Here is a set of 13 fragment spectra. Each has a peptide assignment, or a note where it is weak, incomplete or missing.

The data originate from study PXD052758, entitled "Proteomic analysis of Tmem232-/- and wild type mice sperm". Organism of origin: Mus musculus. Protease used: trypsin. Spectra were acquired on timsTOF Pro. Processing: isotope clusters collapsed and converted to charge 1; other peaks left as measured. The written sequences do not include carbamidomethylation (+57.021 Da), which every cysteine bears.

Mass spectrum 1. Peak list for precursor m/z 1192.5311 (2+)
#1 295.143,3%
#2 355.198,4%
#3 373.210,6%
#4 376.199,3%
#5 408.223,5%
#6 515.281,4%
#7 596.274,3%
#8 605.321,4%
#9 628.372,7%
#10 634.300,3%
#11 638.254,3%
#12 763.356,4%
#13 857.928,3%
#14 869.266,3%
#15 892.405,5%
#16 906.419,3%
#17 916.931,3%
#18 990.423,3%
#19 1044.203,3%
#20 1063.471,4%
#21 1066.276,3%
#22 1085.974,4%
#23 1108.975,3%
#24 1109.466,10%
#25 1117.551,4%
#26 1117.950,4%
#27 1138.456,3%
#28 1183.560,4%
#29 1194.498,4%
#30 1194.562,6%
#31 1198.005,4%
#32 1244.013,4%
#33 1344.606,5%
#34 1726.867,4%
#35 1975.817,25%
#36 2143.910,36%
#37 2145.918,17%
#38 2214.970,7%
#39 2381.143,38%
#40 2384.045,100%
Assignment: unknown

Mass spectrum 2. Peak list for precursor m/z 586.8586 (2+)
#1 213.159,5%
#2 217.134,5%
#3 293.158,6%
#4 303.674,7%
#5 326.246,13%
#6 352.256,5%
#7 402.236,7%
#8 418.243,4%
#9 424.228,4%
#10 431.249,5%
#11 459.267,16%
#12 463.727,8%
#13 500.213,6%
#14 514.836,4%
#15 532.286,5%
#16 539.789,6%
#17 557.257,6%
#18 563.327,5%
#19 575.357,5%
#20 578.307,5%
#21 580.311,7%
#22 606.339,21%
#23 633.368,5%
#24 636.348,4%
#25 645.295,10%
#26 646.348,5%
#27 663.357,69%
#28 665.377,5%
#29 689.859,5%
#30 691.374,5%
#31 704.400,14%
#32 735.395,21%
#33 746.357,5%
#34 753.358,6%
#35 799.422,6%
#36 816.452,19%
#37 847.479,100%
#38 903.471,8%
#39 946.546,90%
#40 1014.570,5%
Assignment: none found

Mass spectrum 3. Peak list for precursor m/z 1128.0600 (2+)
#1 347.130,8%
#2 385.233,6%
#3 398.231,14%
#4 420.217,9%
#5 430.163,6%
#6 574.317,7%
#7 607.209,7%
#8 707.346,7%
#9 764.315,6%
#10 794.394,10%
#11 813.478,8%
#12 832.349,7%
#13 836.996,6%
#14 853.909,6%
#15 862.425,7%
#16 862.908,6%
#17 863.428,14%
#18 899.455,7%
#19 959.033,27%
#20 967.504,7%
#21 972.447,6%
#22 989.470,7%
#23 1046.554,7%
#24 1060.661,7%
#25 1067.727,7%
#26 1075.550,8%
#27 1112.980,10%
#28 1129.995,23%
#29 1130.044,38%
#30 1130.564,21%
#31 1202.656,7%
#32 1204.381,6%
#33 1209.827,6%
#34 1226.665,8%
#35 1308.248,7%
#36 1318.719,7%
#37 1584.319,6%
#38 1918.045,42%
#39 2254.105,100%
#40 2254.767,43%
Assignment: unidentified

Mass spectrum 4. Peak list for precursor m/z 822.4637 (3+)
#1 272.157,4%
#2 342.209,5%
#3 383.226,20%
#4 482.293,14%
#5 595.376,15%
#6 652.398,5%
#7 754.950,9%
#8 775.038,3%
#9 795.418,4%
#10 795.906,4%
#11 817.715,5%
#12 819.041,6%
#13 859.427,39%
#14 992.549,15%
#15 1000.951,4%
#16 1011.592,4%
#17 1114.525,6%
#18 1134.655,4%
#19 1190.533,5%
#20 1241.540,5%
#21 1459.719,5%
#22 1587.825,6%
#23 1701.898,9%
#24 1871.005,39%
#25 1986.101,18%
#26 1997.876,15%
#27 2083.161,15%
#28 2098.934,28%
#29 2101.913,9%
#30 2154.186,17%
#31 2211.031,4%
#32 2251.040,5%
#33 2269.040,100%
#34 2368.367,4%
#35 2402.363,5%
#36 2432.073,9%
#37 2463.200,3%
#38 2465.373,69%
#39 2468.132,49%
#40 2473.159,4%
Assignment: PTLAVIGLIKPLGSM(+15.99)VPTGETQAR
Assignment confidence: very likely
Runners-up: none in contention
Error: -1.2 ppm; Order not shown by the fragments: T2-L3, P11-V16, P17-R24
Identified fragments: 2465.373 = prec | 1871.005 = y18 | 859.427 = y8 | 383.226 = b4 | 2154.186 = y21 | 992.549 = y19^2 | 2083.161 = y20 | 595.376 = b6 | 482.293 = b5 | 1587.825 = y15 | 1459.719 = y14 | 652.398 = b7 | 2368.367 = y23

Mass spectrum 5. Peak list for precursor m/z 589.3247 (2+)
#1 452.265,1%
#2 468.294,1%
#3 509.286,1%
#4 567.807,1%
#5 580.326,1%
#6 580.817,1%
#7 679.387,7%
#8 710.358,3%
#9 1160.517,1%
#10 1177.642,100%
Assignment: GSPTRPNPPVR
Assignment confidence: toss-up
Runners-up: none in contention
Identified fragments: 1177.642 = prec | 679.387 = y6 | 710.358 = b7 | 580.326 = prec-H2O^2 | 580.817 = prec-NH3^2 | 468.294 = y4

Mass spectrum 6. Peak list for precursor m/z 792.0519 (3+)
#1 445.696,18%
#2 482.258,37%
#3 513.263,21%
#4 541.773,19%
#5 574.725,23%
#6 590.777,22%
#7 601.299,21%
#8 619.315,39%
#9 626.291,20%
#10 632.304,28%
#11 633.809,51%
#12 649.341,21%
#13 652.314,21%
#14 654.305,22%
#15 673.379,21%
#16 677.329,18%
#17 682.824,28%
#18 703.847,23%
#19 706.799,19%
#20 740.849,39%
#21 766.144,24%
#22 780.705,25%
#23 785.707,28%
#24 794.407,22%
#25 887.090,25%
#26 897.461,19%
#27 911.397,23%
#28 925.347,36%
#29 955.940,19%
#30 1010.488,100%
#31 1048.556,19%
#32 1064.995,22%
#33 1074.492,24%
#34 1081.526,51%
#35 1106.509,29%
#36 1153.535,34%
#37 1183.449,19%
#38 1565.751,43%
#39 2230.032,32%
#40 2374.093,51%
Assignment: KVEQCKDEYLADLYHFSTK
Assignment confidence: very likely
Runners-up: none in contention
Error: +1.2 ppm; Order not shown by the fragments: K1-L10, D12-Y14, F16-K19
Identified fragments: 1010.488 = y8 | 1081.526 = y9 | 619.315 = y5 | 482.258 = y4 | 682.824 = b11^2

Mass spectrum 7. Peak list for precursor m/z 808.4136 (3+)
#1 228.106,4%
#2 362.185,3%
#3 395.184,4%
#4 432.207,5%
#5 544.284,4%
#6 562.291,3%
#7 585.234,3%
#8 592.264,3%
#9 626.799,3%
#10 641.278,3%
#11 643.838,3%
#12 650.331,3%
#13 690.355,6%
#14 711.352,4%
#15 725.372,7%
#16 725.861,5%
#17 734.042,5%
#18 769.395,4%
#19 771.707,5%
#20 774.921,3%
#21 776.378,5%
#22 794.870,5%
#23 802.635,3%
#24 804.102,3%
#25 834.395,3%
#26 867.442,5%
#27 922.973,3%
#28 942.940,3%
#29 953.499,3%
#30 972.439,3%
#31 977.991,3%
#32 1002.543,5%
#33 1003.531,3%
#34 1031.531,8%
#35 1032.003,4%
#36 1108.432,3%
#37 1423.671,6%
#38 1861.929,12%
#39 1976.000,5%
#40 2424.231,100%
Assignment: (-17.03)-QLHSLQGQVYHFQDVLLQMR
Assignment confidence: very likely
Runners-up: none in contention
Error: -1.1 ppm; Order not shown by the fragments: Q1-H3, S4-L5, G7-V9, H11-F12, Q13-R20
Identified fragments: 1861.929 = y15 | 1031.531 = y17^2 | 725.372 = y11^2 | 690.355 = b6 | 867.442 = y14^2 | 1002.543 = y8 | 544.284 = b5-H2O | 711.352 = b12^2 | 362.185 = b3 | 562.291 = b5 | 643.838 = y10^2 | 922.973 = y15-NH3^2

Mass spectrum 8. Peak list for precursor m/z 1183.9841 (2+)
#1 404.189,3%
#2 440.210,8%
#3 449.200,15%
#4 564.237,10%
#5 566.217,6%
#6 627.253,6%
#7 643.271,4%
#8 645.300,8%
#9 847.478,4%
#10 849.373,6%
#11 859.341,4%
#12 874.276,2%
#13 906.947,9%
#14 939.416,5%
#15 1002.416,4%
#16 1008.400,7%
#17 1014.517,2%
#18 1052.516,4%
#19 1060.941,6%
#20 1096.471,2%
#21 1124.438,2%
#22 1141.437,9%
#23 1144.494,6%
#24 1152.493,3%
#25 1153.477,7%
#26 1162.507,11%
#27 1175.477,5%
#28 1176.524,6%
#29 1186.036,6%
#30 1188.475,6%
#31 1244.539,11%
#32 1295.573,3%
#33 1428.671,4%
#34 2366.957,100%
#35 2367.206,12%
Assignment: M(+15.99)TLSDPSEMDELM(+15.99)SEEAYEK
Assignment confidence: very likely
Runners-up: none in contention
Error: +2.1 ppm; Order not shown by the fragments: M1-S4, P6-M9, E11-L12, M13-K20
Identified fragments: 2366.957 = prec | 449.200 = b4 | 1244.539 = y10 | 564.237 = b5 | 1008.400 = b9 | 1188.475 = b11-CH4SO | 1175.477 = prec-NH3^2 | 1002.416 = y8 | 643.271 = b6-H2O | 859.341 = b8-H2O | 1295.573 = y11-CH4SO

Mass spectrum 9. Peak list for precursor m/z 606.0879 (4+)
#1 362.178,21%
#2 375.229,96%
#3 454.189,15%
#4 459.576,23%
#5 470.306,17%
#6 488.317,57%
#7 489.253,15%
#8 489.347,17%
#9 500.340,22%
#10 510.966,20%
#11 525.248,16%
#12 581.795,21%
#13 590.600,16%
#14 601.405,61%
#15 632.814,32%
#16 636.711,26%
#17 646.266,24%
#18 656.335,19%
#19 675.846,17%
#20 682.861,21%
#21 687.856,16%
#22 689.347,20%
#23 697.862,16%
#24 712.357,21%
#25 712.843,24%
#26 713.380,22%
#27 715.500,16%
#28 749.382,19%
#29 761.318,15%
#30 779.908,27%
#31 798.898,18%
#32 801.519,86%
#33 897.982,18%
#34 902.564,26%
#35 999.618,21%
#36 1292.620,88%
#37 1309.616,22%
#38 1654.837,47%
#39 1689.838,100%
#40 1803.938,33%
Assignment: QWLDLHLHHEIPTSLLILSR
Assignment confidence: very likely
Runners-up: none in contention
Error: -4.3 ppm; Order not shown by the fragments: Q1-L5, H6-I11, S14-L15, L18-R20
Identified fragments: 1689.838 = b14-H2O | 375.229 = y3 | 1292.620 = b10-NH3 | 801.519 = y7 | 601.405 = y5 | 488.317 = y4 | 1803.938 = b15-NH3 | 902.564 = y8 | 999.618 = y9 | 581.795 = b9-H2O^2 | 656.335 = b5 | 470.306 = y4-H2O | 525.248 = b4-H2O

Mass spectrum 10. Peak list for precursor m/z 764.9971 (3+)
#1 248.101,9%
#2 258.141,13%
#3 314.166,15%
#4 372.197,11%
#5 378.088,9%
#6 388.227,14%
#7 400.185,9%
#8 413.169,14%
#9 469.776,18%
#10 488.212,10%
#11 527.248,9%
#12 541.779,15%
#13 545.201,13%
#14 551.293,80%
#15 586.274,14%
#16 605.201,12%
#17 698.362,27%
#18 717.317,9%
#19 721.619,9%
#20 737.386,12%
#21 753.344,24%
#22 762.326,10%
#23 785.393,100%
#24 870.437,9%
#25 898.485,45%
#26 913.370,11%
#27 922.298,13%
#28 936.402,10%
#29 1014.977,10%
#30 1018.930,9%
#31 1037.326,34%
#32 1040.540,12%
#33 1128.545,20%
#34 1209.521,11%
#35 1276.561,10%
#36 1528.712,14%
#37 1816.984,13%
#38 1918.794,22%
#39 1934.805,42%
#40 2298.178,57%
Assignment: SVATPEGECSM(+15.99)DDLSFYVNR
Assignment confidence: very likely
Runners-up: none in contention
Error: +0.9 ppm; Order not shown by the fragments: S1-A3, P5-M11, V18-R20
Identified fragments: 785.393 = y6 | 551.293 = y4 | 898.485 = y7 | 1934.805 = y16 | 698.362 = y5 | 753.344 = b8-H2O | 1128.545 = y9 | 413.169 = internal PEGE | 388.227 = y3 | 258.141 = b3 | 913.370 = b9-H2O

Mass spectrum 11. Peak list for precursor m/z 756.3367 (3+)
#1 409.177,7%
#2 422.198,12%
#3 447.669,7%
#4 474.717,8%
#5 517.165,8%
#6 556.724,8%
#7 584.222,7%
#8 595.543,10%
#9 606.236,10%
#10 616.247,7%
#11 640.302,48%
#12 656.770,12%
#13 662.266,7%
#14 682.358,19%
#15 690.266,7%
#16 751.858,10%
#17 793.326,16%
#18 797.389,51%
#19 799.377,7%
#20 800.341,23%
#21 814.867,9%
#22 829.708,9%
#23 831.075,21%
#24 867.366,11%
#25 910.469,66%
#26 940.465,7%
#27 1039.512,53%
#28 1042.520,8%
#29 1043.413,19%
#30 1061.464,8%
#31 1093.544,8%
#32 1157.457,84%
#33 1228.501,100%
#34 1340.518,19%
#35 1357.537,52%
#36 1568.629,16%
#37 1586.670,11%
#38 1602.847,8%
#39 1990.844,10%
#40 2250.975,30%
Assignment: RPEEQCQDNAELDFISGMK
Assignment confidence: very likely
Runners-up: none in contention
Error: -4.9 ppm; Order not shown by the fragments: R1-Q5, Q7-D8, F14-K19
Identified fragments: 1228.501 = b10 | 1157.457 = b9 | 910.469 = y8 | 1039.512 = y9 | 1357.537 = b11 | 797.389 = y7 | 640.302 = b5 | 800.341 = b6 | 682.358 = y6 | 1043.413 = b8 | 1340.518 = b11-NH3 | 1568.629 = b13-NH3 | 793.326 = b13^2 | 606.236 = b10-NH3^2

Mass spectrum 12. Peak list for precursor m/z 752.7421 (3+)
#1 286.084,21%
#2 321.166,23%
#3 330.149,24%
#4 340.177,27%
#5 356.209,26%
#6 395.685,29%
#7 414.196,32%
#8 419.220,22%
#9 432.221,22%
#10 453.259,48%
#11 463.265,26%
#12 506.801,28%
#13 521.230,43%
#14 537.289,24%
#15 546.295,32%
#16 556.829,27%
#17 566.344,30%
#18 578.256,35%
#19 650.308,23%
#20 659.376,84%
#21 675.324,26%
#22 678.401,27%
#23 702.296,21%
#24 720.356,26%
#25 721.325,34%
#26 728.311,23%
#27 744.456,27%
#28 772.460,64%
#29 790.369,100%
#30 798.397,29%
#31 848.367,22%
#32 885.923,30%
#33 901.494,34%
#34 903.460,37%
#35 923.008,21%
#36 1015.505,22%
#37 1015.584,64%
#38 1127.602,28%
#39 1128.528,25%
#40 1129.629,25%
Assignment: YAALDANAIEPLLELLSTNPK
Assignment confidence: very likely
Runners-up: none in contention
Error: -0.2 ppm; Order not shown by the fragments: Y1-A8, E10-L13, S17-K21
Identified fragments: 790.369 = b8 | 659.376 = y6 | 772.460 = y7 | 903.460 = b9 | 901.494 = y8 | 546.295 = y5 | 702.296 = b7-NH3

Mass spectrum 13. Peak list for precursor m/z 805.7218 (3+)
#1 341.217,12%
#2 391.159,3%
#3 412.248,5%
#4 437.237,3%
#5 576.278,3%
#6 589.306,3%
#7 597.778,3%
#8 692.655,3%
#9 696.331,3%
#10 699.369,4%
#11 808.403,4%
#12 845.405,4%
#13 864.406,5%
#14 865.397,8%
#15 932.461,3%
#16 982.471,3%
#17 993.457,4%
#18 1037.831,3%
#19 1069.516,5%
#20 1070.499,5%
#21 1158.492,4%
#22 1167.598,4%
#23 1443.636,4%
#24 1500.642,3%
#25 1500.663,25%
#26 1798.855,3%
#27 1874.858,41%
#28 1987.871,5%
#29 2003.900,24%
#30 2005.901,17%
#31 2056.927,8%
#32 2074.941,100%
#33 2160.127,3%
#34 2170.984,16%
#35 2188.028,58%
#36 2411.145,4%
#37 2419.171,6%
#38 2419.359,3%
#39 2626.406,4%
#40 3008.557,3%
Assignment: NLLAEFNLGCDVHQTEHVYR
Assignment confidence: very likely
Runners-up: none in contention
Error: -0.1 ppm; Order not shown by the fragments: N1-L2, N7-L8, C10-V12, Q14-R20
Identified fragments: 2074.941 = y17 | 2188.028 = y18 | 1874.858 = y15 | 1500.663 = y12 | 2003.900 = y16 | 2170.984 = y18-NH3 | 341.217 = b3 | 2056.927 = y17-H2O | 1069.516 = y8 | 412.248 = b4 | 864.406 = y14^2 | 1443.636 = y11 | 993.457 = y16-H2O^2 | 932.461 = y7 | 391.159 = internal EFN | 576.278 = y9-NH3^2